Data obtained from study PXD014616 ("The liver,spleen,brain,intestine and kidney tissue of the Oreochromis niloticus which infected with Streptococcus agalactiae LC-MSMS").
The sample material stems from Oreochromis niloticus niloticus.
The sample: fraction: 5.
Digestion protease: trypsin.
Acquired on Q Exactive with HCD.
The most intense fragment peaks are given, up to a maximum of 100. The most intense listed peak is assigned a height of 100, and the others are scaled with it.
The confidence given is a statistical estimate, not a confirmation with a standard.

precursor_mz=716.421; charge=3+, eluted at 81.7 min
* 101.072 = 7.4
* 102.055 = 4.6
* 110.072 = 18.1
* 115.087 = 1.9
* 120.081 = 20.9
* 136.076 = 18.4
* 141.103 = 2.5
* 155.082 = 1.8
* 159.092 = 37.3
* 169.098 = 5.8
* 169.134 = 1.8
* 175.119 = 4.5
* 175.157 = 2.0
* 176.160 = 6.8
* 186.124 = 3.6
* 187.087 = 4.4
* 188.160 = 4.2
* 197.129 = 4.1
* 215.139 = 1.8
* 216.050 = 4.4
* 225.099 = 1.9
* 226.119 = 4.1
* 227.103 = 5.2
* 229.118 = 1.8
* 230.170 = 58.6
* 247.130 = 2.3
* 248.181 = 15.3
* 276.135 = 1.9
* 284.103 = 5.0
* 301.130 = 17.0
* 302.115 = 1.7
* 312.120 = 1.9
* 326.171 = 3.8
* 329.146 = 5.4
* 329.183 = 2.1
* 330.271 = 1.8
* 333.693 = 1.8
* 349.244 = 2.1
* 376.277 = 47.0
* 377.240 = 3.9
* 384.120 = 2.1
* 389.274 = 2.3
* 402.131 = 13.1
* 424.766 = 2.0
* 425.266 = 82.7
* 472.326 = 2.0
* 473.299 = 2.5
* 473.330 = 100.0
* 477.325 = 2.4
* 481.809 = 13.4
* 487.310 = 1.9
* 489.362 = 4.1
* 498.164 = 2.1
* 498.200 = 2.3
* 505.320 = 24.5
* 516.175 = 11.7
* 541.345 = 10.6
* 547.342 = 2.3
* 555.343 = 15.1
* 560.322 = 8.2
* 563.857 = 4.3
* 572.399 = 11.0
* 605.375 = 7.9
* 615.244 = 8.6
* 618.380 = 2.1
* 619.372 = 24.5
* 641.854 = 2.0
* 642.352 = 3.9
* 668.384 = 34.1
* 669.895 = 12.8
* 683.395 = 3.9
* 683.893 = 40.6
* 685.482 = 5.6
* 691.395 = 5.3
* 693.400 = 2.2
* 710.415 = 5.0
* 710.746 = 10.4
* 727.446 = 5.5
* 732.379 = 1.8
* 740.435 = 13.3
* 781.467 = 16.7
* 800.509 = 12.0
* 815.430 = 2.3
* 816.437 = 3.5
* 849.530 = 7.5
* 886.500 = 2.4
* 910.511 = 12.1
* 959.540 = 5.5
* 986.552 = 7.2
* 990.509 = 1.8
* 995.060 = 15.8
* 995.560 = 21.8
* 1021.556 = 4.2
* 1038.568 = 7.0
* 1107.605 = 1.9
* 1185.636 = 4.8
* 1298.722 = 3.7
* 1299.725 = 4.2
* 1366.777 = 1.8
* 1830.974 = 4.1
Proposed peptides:
1) (tmt)-FK(tmt)DIFQEIYEK(tmt) (prob. 0.99)
Mods: a TMT 6/10/11-plex tag on the N-terminus, a TMT 6/10/11-plex tag on K2 and a TMT 6/10/11-plex tag on K11
Molecular formula: C94[13C]12H162N17[15N]3O26
Calculated mass: 2146.2283 Da
Bonds covered: 9 of 10
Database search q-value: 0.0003
Source protein: Isocitrate dehydrogenase [NADP] (IDH1, A0A669B5M7)
Measured neutral mass: 2146.241 Da
Order taken from the database: K2-D3
Assigned peaks: 101.072 imm. Q, 102.055 imm. E, 120.081 imm. F, 136.076 imm. Y, 229.118 internal-DI, 230.170 tag ion, 276.135 internal-FQ, 349.244 a1, 376.277 y1, 377.240 b1, 425.266 b3++, 473.299 b4-NH3++, 481.809 b4++, 487.310 y2-H2O, 505.320 y2, 555.343 b5++, 619.372 b6++, 668.384 y3, 683.893 b7++, 710.415 p-H2O+++, 710.746 p-NH3+++, 740.435 b8++, 781.467 y4, 849.530 b3, 910.511 y5, 1038.568 y6, 1185.636 y7, 1298.722 y8, 1299.725 y8 13C, 1366.777 b7